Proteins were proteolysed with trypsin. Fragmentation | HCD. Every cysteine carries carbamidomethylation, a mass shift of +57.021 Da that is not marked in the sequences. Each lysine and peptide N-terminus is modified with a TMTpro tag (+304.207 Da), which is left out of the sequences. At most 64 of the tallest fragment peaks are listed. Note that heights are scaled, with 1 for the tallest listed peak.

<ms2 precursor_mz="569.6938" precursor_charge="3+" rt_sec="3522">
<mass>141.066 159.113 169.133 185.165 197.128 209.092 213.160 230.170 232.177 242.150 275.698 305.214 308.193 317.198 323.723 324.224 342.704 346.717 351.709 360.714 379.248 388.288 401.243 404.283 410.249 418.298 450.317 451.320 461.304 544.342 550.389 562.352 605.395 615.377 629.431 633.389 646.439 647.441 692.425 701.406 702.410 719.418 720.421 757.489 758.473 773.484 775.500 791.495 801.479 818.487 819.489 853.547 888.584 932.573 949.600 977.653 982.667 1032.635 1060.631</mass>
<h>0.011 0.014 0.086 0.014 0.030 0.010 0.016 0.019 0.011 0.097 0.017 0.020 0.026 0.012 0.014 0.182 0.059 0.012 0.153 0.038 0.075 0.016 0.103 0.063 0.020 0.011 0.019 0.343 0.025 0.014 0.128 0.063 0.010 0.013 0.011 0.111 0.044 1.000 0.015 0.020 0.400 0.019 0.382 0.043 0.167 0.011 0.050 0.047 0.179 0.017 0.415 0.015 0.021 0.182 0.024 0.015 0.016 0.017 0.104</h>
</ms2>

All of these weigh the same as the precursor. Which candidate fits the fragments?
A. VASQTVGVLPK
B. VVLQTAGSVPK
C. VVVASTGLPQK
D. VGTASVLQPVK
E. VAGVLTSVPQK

Answer: D

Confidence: 99%
Peak identities: y3 at 647.441, b6 at 819.489, b5-H2O at 702.410, b5 at 720.421, y1 at 451.320, y3++ at 324.224, b7 at 932.573, b6-H2O at 801.479, y4-NH3 at 758.473, y2 at 550.389, b4 at 633.389, b8 at 1060.631, LQ internal at 242.150, PV-CO internal at 169.133, b3 at 562.352, b1 at 404.283, y4 at 775.500, a6 at 791.495, y4-H2O at 757.489, PV internal at 197.128, b2 at 461.304, y5 at 888.584, whole tag at 305.214, y2++ at 275.698, a8 at 1032.635, VL internal at 213.160, a5 at 692.425, b3-H2O at 544.342, VL-CO internal at 185.165, b4-H2O at 615.377, y3-H2O at 629.431, a4 at 605.395